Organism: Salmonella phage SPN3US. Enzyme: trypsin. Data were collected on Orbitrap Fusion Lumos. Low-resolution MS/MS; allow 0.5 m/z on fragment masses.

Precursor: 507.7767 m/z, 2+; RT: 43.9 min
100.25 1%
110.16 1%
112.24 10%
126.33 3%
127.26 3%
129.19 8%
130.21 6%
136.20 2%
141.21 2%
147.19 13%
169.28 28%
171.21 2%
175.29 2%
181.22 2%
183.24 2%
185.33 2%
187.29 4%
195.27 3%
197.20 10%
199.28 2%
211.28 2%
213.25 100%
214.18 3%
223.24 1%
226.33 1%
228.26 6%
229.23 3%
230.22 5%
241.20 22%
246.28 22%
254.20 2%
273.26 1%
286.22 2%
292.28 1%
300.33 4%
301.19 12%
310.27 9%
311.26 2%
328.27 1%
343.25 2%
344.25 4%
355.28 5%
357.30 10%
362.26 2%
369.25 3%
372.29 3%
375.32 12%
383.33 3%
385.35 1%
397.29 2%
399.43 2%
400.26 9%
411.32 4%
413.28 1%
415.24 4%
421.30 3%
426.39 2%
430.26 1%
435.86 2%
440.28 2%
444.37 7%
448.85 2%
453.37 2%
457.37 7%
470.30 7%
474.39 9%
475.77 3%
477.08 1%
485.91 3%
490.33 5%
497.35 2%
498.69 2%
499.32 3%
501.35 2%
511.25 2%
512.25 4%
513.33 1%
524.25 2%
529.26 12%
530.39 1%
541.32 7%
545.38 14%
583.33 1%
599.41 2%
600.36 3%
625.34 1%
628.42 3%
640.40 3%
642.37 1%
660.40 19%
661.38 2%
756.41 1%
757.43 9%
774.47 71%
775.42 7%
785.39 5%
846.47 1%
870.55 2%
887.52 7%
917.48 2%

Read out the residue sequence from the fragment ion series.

Precursor m/z 507.7767 at 2+ works out to 1013.539 Da neutral mass.

y series read C-terminus first; origin at water plus a proton (19.018):
y1 147.19: +128.17 = K/Q
y2 246.28: +99.09 = V
y3 375.32: +129.04 = E
y4 474.39: +99.07 = V
y5 545.38: +70.99 = A
y6 660.40: +115.02 = D
y7 774.47: +114.07 = N
y8 887.52: +113.05 = L/I
Delta mass, final y ion to intact peptide (MH+): 127.03 = unidentified residues

b series | from N-terminus | start H+ (1.007):
b? 241.20: +240.19 = unidentified residues
b? 355.28: +114.08 = N
b? 470.30: +115.02 = D
b? 541.32: +71.02 = A
b? 640.40: +99.08 = V
MH+ - H2O - last b ion: 356.14 = unidentified residues

The steps fix <gap 127.03>LNDAVEV(K/Q), where a mass stands for residues that they leave open. Read L as L or I.

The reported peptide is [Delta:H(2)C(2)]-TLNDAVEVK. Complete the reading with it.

[Delta:H(2)C(2)]-T accounts for the 127.03 gap (calc. 127.063).
Calculated mass 1013.539 Da; observed 1013.539 Da.

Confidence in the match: 85%
Labelled peaks:
a2	213.25
y7	774.47
b2	241.20
y2	246.28
y6	660.40
y5	545.38
y1	147.19
y3	375.32
y3-H2O	357.30
y7-NH3	757.43
y4	474.39
y1-H2O	129.19
y4-NH3	457.37
y8^2	444.37
b5	541.32
y7 isotope	775.42
y8	887.52
b4	470.30
y2-H2O	228.26
b3	355.28
b6	640.40
b5-NH3	524.25
y6 isotope	661.38